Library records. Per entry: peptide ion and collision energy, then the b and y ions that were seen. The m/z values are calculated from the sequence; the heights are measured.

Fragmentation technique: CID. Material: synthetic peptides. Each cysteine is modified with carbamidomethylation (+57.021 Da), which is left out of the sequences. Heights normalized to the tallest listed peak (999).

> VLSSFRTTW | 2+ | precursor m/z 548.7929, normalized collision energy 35
205.097 130 y(1)
213.160 240 b(2)
300.192 50 b(3)
306.145 50 y(2)
345.700 20 b(6)++
387.224 10 b(4)
407.193 20 y(3)
442.717 110 y(7)++
446.748 30 b(8)++
499.259 40 y(8)++
534.292 30 b(5)
563.294 90 y(4)
690.393 50 b(6)
710.362 110 y(5)
791.441 40 b(7)
797.394 120 y(6)
884.426 999 y(7)
892.489 280 b(8)
997.510 20 y(8)

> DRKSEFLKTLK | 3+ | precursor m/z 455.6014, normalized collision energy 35
130.602 20 y(2)++
147.113 60 y(1)
244.135 30 b(4)++
260.197 30 y(2)
272.135 50 b(2)
301.715 30 y(5)++
308.656 80 b(5)++
361.245 90 y(3)
375.250 180 y(6)++
382.190 90 b(6)++
400.230 90 b(3)
438.732 140 b(7)++
439.771 60 y(7)++
483.287 30 y(8)++
487.262 20 b(4)
489.340 160 y(4)
502.780 190 b(8)++
547.334 40 y(9)++
553.304 190 b(9)++
602.424 210 y(5)
609.846 999 b(10)++
616.305 200 b(5)
749.492 90 y(6)
763.373 50 b(6)
876.457 100 b(7)
878.535 20 y(7)
1004.552 30 b(8)

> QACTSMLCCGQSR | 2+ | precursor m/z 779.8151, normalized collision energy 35
262.151 119 y(2)
360.134 71 b(3)
390.210 48 y(3)
447.231 309 y(4)
461.181 24 b(4)
548.213 48 b(5)
600.252 48 y(10)++
607.262 500 y(5)
679.254 71 b(6)
680.267 285 y(11)++
715.786 214 y(12)++
767.292 999 y(6)
792.338 48 b(7)
880.376 785 y(7)
952.369 71 b(8)
1011.417 380 y(8)
1098.449 333 y(9)
1112.399 48 b(9)
1199.497 190 y(10)
1297.479 71 b(11)
1359.527 119 y(11)
1384.511 24 b(12)